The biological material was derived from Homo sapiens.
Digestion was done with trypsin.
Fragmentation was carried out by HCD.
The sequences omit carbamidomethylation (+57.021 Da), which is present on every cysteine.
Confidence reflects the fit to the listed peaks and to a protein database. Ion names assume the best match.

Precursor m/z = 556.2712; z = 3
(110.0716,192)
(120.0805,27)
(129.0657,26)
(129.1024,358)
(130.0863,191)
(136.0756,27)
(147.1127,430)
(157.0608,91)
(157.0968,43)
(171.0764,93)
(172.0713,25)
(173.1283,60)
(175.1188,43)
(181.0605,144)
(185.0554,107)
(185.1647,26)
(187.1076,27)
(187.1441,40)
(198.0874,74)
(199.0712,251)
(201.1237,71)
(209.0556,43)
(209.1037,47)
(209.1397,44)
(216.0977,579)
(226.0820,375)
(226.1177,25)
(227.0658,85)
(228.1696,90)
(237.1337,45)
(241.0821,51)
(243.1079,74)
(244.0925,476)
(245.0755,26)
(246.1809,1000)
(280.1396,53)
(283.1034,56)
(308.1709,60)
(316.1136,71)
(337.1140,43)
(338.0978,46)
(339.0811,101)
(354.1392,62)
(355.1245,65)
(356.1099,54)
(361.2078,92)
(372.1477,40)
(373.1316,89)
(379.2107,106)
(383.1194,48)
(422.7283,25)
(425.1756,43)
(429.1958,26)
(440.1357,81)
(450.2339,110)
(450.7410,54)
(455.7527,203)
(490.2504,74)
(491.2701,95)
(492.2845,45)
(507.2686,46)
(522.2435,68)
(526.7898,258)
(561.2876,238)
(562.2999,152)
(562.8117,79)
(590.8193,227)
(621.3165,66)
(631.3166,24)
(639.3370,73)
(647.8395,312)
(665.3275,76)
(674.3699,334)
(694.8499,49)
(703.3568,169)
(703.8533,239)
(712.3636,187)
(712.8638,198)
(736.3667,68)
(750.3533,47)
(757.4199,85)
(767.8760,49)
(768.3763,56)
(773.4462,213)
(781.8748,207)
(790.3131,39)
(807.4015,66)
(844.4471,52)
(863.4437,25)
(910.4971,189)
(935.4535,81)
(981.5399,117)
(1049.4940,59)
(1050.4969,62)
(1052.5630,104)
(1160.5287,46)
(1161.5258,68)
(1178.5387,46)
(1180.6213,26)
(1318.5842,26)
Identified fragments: 147.1127: y1, 246.1809: y2, 361.2078: y3, 490.2504: y4, 561.2876: y5, 674.3699: y6, 773.4462: y7, 910.4971: y8, 455.7527: y8++, 981.5399: y9, 491.2701: y9++, 1052.5630: y10, 526.7898: y10++, 1180.6213: y12, 590.8193: y12++, 647.8395: y13++, 712.3636: y14++, 244.0925: b2, 373.1316: b3, 129.1024: y1-H2O, 130.0863: y1-NH3, 228.1696: y2-H2O, 703.3568: y14-H2O++, 703.8533: y14-NH3++, 767.8760: y15-H2O++, 768.3763: y15-NH3++, 226.0820: b2-H2O, 227.0658: b2-NH3, 355.1245: b3-H2O, 356.1099: b3-NH3, 1160.5287: b12-NH3, 216.0977: a2, 129.0657: GA internal, 172.0713: NG internal, 209.1037: AH internal, 209.1397: HV-CO internal, 237.1337: HV internal, 243.1079: NGA internal, 245.0755: ED internal, 280.1396: AAH internal, 308.1709: AHV internal, 316.1136: AED internal, 372.1477: Q[Deamidated]NGA internal, 379.2107: AAHV internal, 429.1958: IAED internal, 110.0716: imm. H, 712.8638: y14++ isotope
Shortlist: {"NEQ[Deamidated]NGAAAHVIAEDVK": "probable, 85%", "NEQN[Deamidated]GAAAHVIAEDVK": "unlikely, 10%"}
These differ only in where the modification sits.
Modified residues: deamidation on Q3; Molecular formula: C69H111N21O27; Precursor mass error: -2.4 ppm; Cleavages seen: 13 of 15; Protein's organism: Homo sapiens; Order not fixed by the main ion series: N1-E2, G5-A6